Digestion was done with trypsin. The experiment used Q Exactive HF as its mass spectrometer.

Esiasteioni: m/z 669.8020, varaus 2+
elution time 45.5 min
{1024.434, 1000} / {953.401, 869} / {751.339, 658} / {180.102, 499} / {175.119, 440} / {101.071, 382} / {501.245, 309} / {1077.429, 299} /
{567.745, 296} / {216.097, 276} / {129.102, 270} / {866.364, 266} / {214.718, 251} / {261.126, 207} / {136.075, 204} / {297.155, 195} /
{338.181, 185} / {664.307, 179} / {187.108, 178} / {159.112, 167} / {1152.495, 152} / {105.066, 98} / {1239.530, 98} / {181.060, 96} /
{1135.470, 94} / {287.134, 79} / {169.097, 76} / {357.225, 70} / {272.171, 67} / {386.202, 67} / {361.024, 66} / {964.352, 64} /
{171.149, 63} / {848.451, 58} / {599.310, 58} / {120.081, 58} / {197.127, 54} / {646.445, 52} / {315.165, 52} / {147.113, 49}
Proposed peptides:
1. VSQASDSYYYR, probability 0.99
PTMs: none
Mass error: +0.5 ppm
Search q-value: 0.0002
Stretches of unproven order: none
Annotated peaks:
mz,ion
175.119,y1 +R
338.181,y2 +Y
501.245,y3 +Y
664.307,y4 +Y
751.339,y5 +S
866.364,y6 +D
953.401,y7 +S
1024.434,y8 +A
1152.495,y9 +Q
1239.530,y10 +S
187.108,b2 +VS
315.165,b3 +Q
386.202,b4 +A
1135.470,y9-NH3
567.745,y9-H2O++
169.097,b2-H2O
297.155,b3-H2O
159.112,a2
216.097,int(SQ)
287.134,int(SQA)
101.071,imm. Q
136.075,imm. Y